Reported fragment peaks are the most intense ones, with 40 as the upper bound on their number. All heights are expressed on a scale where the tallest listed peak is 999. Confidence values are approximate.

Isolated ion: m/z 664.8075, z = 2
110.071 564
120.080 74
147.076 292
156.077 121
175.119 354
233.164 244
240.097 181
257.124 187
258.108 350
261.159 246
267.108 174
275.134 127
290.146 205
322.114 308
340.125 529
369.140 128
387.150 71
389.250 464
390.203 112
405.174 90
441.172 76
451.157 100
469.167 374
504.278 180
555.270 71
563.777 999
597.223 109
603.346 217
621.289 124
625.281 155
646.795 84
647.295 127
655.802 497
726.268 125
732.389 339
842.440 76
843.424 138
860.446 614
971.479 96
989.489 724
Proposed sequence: SN[+0.9840]HEQEVN[+0.9840]TLR
ID confidence: secure, 99%
Chemical formula: C53H85N17O23
Calculated monoisotopic mass: 1327.6004 Da
Matched intensity: 79%
Bond coverage: 9 of 10
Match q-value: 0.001
What each peak is:
y1 175.12
y3 389.25
y4 504.28
y5 603.35
y6 732.39
y7 860.45
y8 989.49
y9²⁺ 563.78
y10²⁺ 621.29
b3 340.13
b4 469.17
b5 597.22
b6 726.27
y7-H2O 842.44
y7-NH3 843.42
y8-H2O 971.48
y9-NH3²⁺ 555.27
b3-H2O 322.11
b4-H2O 451.16
a4 441.17
p-H2O²⁺ 655.80
EQ-H2O internal 240.10
EQ internal 258.11
HE internal 267.11
EQE-H2O internal 369.14
EQE internal 387.15
immonium H 110.07

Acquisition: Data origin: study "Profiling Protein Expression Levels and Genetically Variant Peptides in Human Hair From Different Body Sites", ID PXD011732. Species sampled: Homo sapiens. The digest was prepared with trypsin. Acquisition details: instrument Q Exactive, fragmentation HCD.